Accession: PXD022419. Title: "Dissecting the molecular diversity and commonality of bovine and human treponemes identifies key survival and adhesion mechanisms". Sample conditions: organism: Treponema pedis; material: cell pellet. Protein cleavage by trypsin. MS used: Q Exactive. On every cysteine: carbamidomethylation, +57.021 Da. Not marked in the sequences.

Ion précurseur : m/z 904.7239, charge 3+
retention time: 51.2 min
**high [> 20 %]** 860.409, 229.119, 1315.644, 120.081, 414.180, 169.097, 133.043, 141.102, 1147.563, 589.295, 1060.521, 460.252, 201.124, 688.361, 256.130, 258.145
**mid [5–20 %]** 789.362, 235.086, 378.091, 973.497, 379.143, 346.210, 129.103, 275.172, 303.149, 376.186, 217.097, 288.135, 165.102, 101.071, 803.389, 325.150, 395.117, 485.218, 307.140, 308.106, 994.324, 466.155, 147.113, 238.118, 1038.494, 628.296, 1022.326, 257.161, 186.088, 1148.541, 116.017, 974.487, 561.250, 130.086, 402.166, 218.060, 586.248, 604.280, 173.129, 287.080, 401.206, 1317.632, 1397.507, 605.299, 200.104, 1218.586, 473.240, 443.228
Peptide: VEFPMGQACCGCPASSLGDVENAQK
Assignment confidence: high, 99%
Alternative assignments: -
Modifications: only the fixed ones | Molecular formula: C110H174N32O40S4 | Intensity explained: 69% | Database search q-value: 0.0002 | Protein match: (Fe-S)-binding protein (TPE_1245, S5ZU81)
Fragment assignments: y1 +K = 147.113, y2 +Q = 275.172, y3 +A = 346.210, y4 +N = 460.252, y5 +E = 589.295, y6 +V = 688.361, y7 +D = 803.389, y9 +LG = 973.497, y10 +S = 1060.521, y11 +S = 1147.563, y12 +A = 1218.586, y13 +P = 1315.644, b2 +VE = 229.119, b3 +F = 376.186, b4 +P = 473.240, b5 +M = 604.280, b7 +GQ = 789.362, b12 = 1397.507, y1-H2O = 129.103, y1-NH3 = 130.086, y2-H2O = 257.161, y2-NH3 = 258.145, y4-NH3 = 443.228, a2 = 201.124, int PA-CO = 141.102, int PA = 169.097, int GQ = 186.088, int QA = 200.104, int CG = 218.060, int PAS-H2O = 238.118, int PAS = 256.130, int CCG = 378.091, int PMGQ = 414.180, int PMGQA = 485.218, imm. Q = 101.071, imm. F = 120.081, imm. C(cam) = 133.043